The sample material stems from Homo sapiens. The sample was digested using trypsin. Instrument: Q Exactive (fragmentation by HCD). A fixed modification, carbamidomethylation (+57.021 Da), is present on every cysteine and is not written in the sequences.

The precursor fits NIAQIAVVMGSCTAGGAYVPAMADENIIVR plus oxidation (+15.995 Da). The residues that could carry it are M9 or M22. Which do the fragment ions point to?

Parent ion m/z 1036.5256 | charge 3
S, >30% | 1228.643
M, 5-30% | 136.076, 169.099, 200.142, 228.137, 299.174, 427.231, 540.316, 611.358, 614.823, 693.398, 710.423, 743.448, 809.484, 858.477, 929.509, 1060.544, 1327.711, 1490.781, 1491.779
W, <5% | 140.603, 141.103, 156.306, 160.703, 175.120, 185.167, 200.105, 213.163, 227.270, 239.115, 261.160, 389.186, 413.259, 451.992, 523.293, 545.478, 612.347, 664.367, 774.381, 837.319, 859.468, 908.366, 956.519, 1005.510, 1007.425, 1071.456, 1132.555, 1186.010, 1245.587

The ion evidence from y11++ at 614.823, y9 at 1060.544 and y11 at 1228.643 matches a modified M9 and not a modification on M22. Answer: M9 (NIAQIAVVM(ox)GSCTAGGAYVPAMADENIIVR).

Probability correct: 99%
Labelled peaks: y1 (175.12); y6 (743.45); y7 (858.48); y8 (929.51); y9 (1060.54); y11 (1228.64); y11++ (614.82); y12 (1327.71); y12++ (664.37); y13 (1490.78); b2 (228.14); b3 (299.17); b4 (427.23); b5 (540.32); b6 (611.36); b7 (710.42); b8 (809.48); b9 (956.52); b5-NH3 (523.29); b7-NH3 (693.40); a2 (200.14); int(PA-CO) (141.10); int(PA) (169.10); int(AQ) (200.11); immonium Y (136.08); y13 13C (1491.78)